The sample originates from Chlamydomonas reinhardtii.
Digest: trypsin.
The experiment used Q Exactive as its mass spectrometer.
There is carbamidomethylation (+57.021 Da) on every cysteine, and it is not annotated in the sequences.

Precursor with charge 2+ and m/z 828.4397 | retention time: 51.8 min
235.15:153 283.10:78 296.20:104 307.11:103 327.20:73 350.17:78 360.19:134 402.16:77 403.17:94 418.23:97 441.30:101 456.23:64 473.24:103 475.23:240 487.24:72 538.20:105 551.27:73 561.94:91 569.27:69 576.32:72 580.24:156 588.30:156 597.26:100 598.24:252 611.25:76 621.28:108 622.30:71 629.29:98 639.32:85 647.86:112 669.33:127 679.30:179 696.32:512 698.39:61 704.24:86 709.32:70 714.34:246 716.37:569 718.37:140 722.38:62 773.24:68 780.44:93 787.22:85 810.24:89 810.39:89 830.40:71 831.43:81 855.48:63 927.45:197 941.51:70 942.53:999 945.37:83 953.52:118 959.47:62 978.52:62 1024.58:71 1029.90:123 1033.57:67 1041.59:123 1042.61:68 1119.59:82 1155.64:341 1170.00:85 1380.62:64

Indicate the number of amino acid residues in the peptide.
15 residues long.

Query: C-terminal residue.
R = arginine.

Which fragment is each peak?
360.19 y3 +NAR, 475.23 y4 +D, 588.30 y5 +I, 716.37 y6 +Q, 942.53 y8 +LL, 1041.59 y9 +V, 1155.64 y10 +N, 714.34 b7, 1024.58 y9-NH3, 597.26 b6-H2O, 598.24 b6-NH3, 810.39 b8-NH3, 327.20 int. NVL

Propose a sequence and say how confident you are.
TVDNANVLLQIDNAR
How sure: 99%

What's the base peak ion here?
At m/z 942.53: y8, corresponding to the last 8 residues (LLQIDNAR), charge 1+.

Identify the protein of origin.
Keratin, type I cytoskeletal 14 (KRT14, P02533, Homo sapiens), residues 180 to 194.

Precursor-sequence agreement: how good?
Against the calculated m/z of 828.4392, the error is +0.6 ppm.